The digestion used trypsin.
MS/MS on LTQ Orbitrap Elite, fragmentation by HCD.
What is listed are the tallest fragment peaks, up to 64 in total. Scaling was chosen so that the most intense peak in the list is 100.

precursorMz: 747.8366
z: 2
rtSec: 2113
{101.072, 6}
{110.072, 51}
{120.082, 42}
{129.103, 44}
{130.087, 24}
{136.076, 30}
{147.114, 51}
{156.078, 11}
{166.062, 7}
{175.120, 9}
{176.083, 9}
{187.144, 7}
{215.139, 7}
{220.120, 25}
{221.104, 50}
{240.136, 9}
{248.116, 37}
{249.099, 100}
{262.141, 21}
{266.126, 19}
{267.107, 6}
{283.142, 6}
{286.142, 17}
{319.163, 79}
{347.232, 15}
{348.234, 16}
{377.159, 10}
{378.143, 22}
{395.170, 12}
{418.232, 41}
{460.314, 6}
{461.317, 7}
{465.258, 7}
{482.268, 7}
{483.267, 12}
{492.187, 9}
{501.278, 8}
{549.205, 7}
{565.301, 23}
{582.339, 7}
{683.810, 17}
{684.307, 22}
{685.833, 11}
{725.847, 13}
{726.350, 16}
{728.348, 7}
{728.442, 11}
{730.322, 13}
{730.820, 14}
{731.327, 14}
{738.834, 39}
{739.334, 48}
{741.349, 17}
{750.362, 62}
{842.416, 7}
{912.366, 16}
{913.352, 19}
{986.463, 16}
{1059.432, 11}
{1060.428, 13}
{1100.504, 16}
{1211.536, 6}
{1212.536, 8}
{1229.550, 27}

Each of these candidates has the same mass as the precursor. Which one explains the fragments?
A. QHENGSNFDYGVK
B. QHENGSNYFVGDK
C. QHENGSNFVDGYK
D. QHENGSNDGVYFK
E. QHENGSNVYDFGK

B, sequence QHENGSNYFVGDK.

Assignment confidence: 99%
Fragment ions:
147.114,y1
262.141,y2
319.163,y3
418.232,y4
565.301,y5
842.416,y7
986.463,y9
1100.504,y10
1229.550,y11
683.810,y12^2
266.126,b2
395.170,b3
129.103,y1-H2O
130.087,y1-NH3
1211.536,y11-H2O
248.116,b2-H2O
249.099,b2-NH3
377.159,b3-H2O
378.143,b3-NH3
492.187,b4-NH3
549.205,b5-NH3
912.366,b8-H2O
913.352,b8-NH3
1059.432,b9-H2O
101.072,a1
738.834,parent-H2O^2
110.072,Imm-H
120.082,Imm-F
136.076,Imm-Y
684.307,y12^2 isotope
739.334,parent-H2O^2 isotope
1060.428,b9-H2O isotope
1212.536,y11-H2O isotope